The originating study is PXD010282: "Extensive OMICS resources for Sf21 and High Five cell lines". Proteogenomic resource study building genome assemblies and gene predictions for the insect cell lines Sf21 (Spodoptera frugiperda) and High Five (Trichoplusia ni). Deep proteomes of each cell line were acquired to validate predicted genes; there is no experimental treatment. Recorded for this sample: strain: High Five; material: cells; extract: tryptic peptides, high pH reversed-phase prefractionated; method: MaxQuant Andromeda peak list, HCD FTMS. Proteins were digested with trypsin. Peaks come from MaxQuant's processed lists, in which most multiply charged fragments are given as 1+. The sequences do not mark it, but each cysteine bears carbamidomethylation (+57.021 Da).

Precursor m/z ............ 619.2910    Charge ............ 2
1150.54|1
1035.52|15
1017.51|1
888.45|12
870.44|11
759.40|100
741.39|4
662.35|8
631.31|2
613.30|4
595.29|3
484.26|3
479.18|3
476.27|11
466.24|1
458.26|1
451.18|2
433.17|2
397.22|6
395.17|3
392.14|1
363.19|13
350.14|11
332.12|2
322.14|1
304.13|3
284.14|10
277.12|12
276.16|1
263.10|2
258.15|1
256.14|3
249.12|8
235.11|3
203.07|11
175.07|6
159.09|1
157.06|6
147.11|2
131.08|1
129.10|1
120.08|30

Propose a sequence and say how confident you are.
SDFEPWLSEK, probability 0.99

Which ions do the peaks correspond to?
147.11 [y1]; 276.16 [y2]; 363.19 [y3]; 476.27 [y4]; 662.35 [y5]; 759.40 [y6]; 888.45 [y7]; 1035.52 [y8]; 1150.54 [y9]; 203.07 [b2]; 350.14 [b3]; 479.18 [b4]; 129.10 [y1-H2O]; 258.15 [y2-H2O]; 458.26 [y4-H2O]; 741.39 [y6-H2O]; 870.44 [y7-H2O]; 1017.51 [y8-H2O]; 332.12 [b3-H2O]; 175.07 [a2]; 322.14 [a3]; 451.18 [a4]; 235.11 [int DF-CO]; 249.12 [int FE-CO]; 256.14 [int PW-CO]; 263.10 [int DF]; 277.12 [int FE]; 284.14 [int PW]; 392.14 [int DFE]; 397.22 [int PWL]; 484.26 [int PWLS]; 613.30 [int PWLSE]; 120.08 [immonium F]; 159.09 [immonium W]

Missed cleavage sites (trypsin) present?
No missed cleavages.